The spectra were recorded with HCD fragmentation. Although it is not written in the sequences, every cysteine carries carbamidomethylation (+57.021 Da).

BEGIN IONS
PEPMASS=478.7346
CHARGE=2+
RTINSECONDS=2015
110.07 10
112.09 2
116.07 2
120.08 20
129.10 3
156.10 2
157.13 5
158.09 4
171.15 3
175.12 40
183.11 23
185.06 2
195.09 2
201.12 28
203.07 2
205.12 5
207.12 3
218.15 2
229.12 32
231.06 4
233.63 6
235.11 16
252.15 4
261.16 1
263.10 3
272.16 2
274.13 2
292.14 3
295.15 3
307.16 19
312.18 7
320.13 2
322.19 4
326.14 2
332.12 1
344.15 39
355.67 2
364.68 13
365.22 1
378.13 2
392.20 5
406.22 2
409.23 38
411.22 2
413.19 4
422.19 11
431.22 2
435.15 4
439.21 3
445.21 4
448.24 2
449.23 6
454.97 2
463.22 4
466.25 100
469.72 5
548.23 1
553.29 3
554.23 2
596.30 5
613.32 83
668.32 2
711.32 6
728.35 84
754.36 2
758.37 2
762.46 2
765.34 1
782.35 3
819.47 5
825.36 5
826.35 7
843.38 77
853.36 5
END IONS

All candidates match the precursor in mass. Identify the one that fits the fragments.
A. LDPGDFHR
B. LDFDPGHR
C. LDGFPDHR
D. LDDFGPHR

Which one? D, LDDFGPHR. b and y ions with a match: 8 for A, 10 for B, 8 for C and 15 for D.

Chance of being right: 99%
Peak assignments: [(466.25, "y4"), (728.35, "y6"), (613.32, "y5"), (843.38, "y7"), (175.12, "y1"), (344.15, "b3"), (409.23, "y3"), (229.12, "b2"), (201.12, "a2"), (120.08, "F immonium"), (307.16, "y5(2+)"), (235.11, "DF-28 internal"), (364.68, "y6(2+)"), (422.19, "y7(2+)"), (110.07, "H immonium"), (826.35, "y7-17"), (312.18, "y2"), (233.63, "y4(2+)"), (449.23, "y4-17"), (711.32, "y6-17"), (825.36, "y7-18"), (469.72, "prec-18(2+)"), (596.30, "y5-17"), (392.20, "y3-17"), (231.06, "DD internal"), (158.09, "y1-17"), (413.19, "y7-18(2+)"), (435.15, "DDFG internal"), (295.15, "y2-17"), (263.10, "DF internal"), (439.21, "FGPH internal"), (782.35, "b7"), (292.14, "GPH internal"), (355.67, "y6-18(2+)"), (326.14, "b3-18"), (754.36, "a7"), (378.13, "DDF internal"), (320.13, "DFG internal"), (448.24, "y4-18"), (203.07, "DD-28 internal"), (112.09, "R-17 immonium"), (548.23, "b5")]